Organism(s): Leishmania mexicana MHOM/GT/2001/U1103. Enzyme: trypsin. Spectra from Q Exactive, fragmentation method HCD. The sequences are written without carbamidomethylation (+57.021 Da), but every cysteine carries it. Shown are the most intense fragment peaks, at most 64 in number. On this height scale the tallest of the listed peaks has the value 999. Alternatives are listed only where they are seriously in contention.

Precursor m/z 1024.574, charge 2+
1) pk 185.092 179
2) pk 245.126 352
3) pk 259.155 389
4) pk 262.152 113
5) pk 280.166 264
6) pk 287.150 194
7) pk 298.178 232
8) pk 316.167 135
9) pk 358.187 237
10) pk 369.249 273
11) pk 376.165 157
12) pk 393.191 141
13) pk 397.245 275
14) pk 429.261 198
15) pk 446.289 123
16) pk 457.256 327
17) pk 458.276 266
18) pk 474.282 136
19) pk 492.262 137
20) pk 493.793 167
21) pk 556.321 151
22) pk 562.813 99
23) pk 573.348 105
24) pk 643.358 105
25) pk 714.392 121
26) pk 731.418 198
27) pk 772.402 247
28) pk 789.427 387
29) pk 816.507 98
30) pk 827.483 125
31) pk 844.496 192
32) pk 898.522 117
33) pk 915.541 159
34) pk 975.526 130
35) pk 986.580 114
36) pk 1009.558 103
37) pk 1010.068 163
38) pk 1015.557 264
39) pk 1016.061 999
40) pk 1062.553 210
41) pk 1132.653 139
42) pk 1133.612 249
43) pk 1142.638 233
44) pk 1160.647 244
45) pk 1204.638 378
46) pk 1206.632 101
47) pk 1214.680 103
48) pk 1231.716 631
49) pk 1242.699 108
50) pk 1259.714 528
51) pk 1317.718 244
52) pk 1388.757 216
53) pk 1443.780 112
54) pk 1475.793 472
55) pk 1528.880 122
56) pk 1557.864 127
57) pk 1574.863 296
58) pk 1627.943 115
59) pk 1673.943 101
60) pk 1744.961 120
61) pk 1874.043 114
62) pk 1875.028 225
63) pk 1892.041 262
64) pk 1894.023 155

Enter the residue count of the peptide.
Number of residues: 20.

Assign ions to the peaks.
262.152  y2
393.191  y3
492.262  y4
789.427  y7
975.526  y9
1062.553  y10
1133.612  y11
1204.638  y12
1317.718  y13
1388.757  y14
1475.793  y15
1574.863  y16
1673.943  y17
1744.961  y18
1892.041  y19
474.282  b4
573.348  b5
731.418  b7
844.496  b8
915.541  b9
986.580  b10
493.793  b10^2
1160.647  b12
1259.714  b13
1443.780  b15
1874.043  b19
245.126  y2-17
376.165  y3-17
772.402  y7-17
1875.028  y19-17
287.150  b2-17
358.187  b3-17
457.256  b4-17
556.321  b5-17
643.358  b6-17
714.392  b7-17
827.483  b8-17
898.522  b9-17
1142.638  b12-18
1242.699  b13-17
446.289  a4
816.507  a8
1132.653  a12
1231.716  a13
1015.557  precursor-18^2
1016.061  precursor-17^2
185.092  internal-PS
280.166  internal-PSL-18
298.178  internal-PSL
397.245  internal-VPSL

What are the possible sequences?
RFAVVSALAASSVPSLVMSR (99%)

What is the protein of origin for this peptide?
Ribosomal protein L1a (LMXM_08_29_1090, E9ALW4), residues 181 to 200; number of other genes with the same peptide: 1.

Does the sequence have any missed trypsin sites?
1 missed, following R1.

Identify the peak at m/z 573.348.
Identity of m/z 573.348: b5 - the first 5 residues (RFAVV), charge 1+.

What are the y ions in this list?
y2, y3, y4, y7, y9, y10, y11, y12, y13, y14, y15, y16, y17, y18 and y19.